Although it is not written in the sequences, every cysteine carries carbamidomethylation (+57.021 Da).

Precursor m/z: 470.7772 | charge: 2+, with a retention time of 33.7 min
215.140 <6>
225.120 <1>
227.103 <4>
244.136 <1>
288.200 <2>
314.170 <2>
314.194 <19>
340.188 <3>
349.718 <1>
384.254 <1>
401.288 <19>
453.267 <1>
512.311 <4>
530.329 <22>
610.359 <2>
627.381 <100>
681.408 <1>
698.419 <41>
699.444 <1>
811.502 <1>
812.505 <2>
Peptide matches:
1) ELAPEILR (prob. 99%)
Modified residues: none
Error: +1.0 ppm
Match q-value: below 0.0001
Protein match: Release factor glutamine methyltransferase (prmC, Q9A9T7)
Species: Caulobacter vibrioides
What each peak is: a(2)+ at 215.140; b(2)-H2O+ at 225.120; internal PE at 227.103; y(2)+ at 288.200; b(3)+ at 314.170; y(5)++ at 314.194; internal PEI at 340.188; y(3)+ at 401.288; internal PEIL at 453.267; y(4)+ at 530.329; y(5)-NH3+ at 610.359; y(5)+ at 627.381; y(6)+ at 698.419; y(7)+ at 811.502

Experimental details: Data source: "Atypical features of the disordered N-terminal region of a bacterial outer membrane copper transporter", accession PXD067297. The biological source of the sample is Caulobacter vibrioides NA1000. Experimental condition: strain: NA1000; medium: PYE. Digest: trypsin. Tandem mass spectra were obtained on timsTOF Pro.